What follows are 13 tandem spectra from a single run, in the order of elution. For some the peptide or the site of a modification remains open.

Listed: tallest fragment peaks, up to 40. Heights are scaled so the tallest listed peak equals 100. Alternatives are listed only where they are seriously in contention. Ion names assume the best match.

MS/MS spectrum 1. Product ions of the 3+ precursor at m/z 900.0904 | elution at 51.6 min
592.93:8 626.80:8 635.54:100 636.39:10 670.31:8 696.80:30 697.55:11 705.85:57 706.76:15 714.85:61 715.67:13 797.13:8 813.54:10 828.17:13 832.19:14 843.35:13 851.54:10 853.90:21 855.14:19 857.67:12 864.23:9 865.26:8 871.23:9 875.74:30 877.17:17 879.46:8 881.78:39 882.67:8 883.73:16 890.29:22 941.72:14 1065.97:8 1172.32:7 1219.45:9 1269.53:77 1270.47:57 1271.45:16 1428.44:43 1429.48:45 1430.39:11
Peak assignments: no assignments
Proposed sequence: none found

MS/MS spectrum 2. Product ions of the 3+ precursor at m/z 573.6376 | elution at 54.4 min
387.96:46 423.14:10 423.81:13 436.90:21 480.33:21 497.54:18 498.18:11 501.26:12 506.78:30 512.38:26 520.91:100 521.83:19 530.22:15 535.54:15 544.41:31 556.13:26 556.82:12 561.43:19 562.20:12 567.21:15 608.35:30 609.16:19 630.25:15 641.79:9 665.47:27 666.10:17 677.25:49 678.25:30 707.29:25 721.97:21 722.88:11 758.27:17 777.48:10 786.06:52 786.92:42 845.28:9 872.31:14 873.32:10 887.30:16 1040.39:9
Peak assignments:
387.96,y3+
501.26,y4+
630.25,y5+
758.27,y6+
520.91,y9++
530.22,b4+
677.25,b5+
845.28,b7+
423.14,b7++
544.41,b9++
666.10,b11++
786.06,b13++
777.48,b13-H2O++
567.21,p-H2O+++
Proposed sequence: RIPYFPAN(+0.98)QEILQK selected as M+1 (prob. 0.75); alternatively RIPYFPAN(+0.98)Q(+0.98)EILQK (prob. 0.10)

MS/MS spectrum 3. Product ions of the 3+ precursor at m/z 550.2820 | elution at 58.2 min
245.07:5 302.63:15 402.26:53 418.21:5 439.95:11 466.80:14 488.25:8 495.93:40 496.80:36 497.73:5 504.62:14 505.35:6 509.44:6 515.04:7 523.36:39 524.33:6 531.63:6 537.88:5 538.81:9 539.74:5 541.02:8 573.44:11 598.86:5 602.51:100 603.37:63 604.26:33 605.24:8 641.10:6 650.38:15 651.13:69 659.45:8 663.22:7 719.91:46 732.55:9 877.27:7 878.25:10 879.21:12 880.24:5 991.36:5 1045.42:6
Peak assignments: no assignments
Proposed sequence: unknown

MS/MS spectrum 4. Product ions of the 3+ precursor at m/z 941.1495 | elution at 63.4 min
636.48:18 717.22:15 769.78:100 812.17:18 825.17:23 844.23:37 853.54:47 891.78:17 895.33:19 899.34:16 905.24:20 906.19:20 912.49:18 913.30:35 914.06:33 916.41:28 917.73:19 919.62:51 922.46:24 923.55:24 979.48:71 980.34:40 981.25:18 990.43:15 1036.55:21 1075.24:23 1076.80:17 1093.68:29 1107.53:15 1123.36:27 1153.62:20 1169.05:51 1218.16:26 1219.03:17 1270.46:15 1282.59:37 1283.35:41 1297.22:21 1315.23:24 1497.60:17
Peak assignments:
979.48,y8+
1107.53,y9+
916.41,y16++
990.43,y17++
1169.05,y20++
1218.16,y21++
1282.59,y22++
1076.80,b19++
1270.46,b11-H2O+
912.49,b16-H2O++
980.34,y8+ isotope
Proposed sequence: QKEVNENFAIDLIAQQPVNEVEHR selected as M+1 (prob. 0.65)

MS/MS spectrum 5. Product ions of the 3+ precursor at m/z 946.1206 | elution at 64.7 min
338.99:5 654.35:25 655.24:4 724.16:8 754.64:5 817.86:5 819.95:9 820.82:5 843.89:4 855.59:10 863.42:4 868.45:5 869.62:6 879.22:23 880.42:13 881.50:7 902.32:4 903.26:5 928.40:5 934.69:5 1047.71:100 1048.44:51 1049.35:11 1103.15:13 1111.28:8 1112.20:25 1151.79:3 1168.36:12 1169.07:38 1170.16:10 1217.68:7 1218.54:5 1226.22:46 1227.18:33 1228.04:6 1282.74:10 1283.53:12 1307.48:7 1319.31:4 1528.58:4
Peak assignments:
1307.48,y12+
654.35,y12++
754.64,y14++
819.95,y15++
869.62,y16++
1047.71,y19++
1168.36,y21++
1226.22,y22++
817.86,y22+++
1282.74,y23++
855.59,y23+++
879.22,y24+++
1528.58,b14+
1111.28,b21++
863.42,y8-NH3+
724.16,b7-H2O+
Proposed sequence: EAALN(+0.98)NQPMQVMAEPSNEPAPALFHK selected as M+1 (prob. 0.90)
Backbone bonds with an ion: 10 of 25

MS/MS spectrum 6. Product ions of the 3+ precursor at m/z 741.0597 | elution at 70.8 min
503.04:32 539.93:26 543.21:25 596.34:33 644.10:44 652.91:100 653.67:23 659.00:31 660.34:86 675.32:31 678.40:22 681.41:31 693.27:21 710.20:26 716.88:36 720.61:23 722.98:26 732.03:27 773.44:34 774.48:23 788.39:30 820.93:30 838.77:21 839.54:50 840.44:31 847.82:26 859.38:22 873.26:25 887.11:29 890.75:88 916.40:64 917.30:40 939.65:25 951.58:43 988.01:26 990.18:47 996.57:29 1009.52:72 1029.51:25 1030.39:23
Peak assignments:
675.32,y6+
788.39,y7+
859.38,y8+
916.40,y9+
1029.51,y10+
539.93,b10++
596.34,b11++
652.91,b12++
681.41,b13++
716.88,b14++
773.44,b15++
887.11,b17++
951.58,b18++
1009.52,b19++
543.21,y5-H2O+
917.30,y9+ isotope
Proposed sequence: GHLDNISNNLLIGAINIEN(+0.98)GK selected as M+1 (prob. 0.75)

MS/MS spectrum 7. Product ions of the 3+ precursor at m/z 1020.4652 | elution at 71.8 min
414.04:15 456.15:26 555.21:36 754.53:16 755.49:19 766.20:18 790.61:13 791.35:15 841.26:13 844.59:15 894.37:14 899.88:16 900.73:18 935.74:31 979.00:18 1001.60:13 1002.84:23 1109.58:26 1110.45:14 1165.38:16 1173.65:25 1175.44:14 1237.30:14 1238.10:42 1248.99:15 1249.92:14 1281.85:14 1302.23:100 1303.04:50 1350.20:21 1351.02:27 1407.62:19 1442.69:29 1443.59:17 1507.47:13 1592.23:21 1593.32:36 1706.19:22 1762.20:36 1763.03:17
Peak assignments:
456.15,y4+
841.26,y7+
899.88,b17++
935.74,b18++
979.00,b19++
1109.58,b21++
1173.65,b22++
1237.30,b23++
1302.23,b24++
1351.02,b25++
1407.62,b26++
1442.69,b27++ or y13-H2O+
Proposed sequence: DHGEVGMEEEPFALGAEASNFQQEPIAR selected as M+1 (prob. 0.65)

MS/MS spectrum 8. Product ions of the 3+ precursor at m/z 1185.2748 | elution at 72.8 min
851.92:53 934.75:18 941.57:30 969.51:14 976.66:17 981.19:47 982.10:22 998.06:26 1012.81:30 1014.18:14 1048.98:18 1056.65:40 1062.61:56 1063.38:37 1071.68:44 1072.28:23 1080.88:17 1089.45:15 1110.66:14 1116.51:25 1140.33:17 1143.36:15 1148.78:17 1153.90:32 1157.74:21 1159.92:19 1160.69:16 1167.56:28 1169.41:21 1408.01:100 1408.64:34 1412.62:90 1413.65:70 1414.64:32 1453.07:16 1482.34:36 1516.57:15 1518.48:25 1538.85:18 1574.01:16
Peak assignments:
1412.62,y14+
998.06,y20++
1062.61,y21++
1482.34,y29++
1538.85,y30++
934.75,b18++
1071.68,b21++
1169.41,b23++
969.51,b19-H2O++
1413.65,y14+ isotope
Proposed sequence: LGVHALSCHGWVLGEHGDSSVPVWSGVNVAGVSLK (prob. 0.60)

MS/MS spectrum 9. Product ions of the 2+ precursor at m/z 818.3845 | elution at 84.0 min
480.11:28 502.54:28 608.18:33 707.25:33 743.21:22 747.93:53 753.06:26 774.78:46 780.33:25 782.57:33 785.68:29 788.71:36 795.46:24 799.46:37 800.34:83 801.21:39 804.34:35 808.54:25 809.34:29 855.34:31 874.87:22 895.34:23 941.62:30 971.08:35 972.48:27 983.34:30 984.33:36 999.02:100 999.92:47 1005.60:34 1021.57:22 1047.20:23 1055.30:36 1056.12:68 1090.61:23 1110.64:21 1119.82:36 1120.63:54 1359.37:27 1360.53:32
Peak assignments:
480.11,y3+
608.18,y4+
707.25,y5+
983.34,y7+
1359.37,y10+
808.54,p-H2O++
Proposed sequence: FQDNFEFVQWFK selected as M+1 (prob. 0.25)

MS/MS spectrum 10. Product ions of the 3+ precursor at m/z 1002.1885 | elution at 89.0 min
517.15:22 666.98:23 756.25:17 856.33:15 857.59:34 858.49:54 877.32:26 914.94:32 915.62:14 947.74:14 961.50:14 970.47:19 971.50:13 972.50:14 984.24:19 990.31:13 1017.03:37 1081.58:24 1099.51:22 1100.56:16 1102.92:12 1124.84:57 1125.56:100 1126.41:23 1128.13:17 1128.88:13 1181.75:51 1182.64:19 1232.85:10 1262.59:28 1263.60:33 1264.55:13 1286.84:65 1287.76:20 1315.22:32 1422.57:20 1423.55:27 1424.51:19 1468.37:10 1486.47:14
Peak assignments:
666.98,y11++
1017.03,y17++
1081.58,y18++
1125.56,y19++
1181.75,y20++
1286.84,y22++
858.49,y22+++
1315.22,y23++
877.32,y23+++
914.94,y24+++
756.25,b7+
972.50,b9+
1263.60,b12-H2O+
1232.85,b22-H2O++
1264.55,b12-H2O+ isotope
Proposed sequence: FDLGPLLSEPLVLYN(+0.98)QNLSNRPSFNR (prob. 0.30); alternatively FDLGPLLSEPLVLYNQNLSNRPSFN(+0.98)R (prob. 0.20); alternatively FDLGPLLSEPLVLYNQNLSN(+0.98)RPSFNR (prob. 0.20); alternatively FDLGPLLSEPLVLYNQN(+0.98)LSNRPSFNR (prob. 0.10)
Same sequence; the site is what is uncertain.

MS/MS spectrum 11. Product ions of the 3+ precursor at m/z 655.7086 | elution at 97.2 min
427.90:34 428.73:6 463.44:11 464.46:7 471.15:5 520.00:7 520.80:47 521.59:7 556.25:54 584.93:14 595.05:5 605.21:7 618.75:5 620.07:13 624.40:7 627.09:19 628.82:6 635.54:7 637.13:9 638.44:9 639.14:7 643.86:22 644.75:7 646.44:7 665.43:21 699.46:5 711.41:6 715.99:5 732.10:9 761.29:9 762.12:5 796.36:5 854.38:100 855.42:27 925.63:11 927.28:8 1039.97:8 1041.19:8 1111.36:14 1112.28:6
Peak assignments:
854.38,y8+
427.90,y8++
925.63,y9+
463.44,y9++
520.00,y10++
699.46,y13++
471.15,b4+
796.36,b7+
927.28,b8+
520.80,b9++
1111.36,b10+
556.25,b10++
761.29,b14++
855.42,y8+ isotope
1112.28,b10+ isotope
Proposed sequence: INQDPQ(+0.98)VMLAPLISIALK (prob. 0.65); alternatively IN(+0.98)QDPQVMLAPLISIALK (prob. 0.15); alternatively INQ(+0.98)DPQVMLAPLISIALK (prob. 0.05)
Same sequence; the site is what is uncertain.

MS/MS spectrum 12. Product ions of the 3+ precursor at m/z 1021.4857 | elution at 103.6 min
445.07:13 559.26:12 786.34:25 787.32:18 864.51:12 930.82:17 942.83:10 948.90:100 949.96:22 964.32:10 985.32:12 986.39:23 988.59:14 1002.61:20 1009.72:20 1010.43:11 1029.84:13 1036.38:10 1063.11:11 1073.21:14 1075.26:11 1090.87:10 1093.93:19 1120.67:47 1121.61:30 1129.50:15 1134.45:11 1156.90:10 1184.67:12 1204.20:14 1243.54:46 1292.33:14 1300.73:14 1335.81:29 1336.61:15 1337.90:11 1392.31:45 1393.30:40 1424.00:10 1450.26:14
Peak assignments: no assignments
Proposed sequence: unassigned

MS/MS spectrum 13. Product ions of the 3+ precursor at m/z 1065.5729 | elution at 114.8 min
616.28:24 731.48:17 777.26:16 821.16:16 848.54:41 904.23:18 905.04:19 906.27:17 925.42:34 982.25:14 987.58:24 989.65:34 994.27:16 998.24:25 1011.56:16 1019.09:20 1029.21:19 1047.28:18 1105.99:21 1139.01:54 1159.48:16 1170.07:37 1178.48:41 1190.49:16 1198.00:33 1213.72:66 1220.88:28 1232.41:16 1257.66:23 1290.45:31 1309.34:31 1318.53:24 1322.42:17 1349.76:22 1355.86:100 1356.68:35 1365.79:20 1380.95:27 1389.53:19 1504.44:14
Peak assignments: no assignments
Proposed sequence: no confident match

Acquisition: Cleavage enzyme: trypsin. MS/MS fragmentation: CID. Fragment tolerance: 0.5 m/z.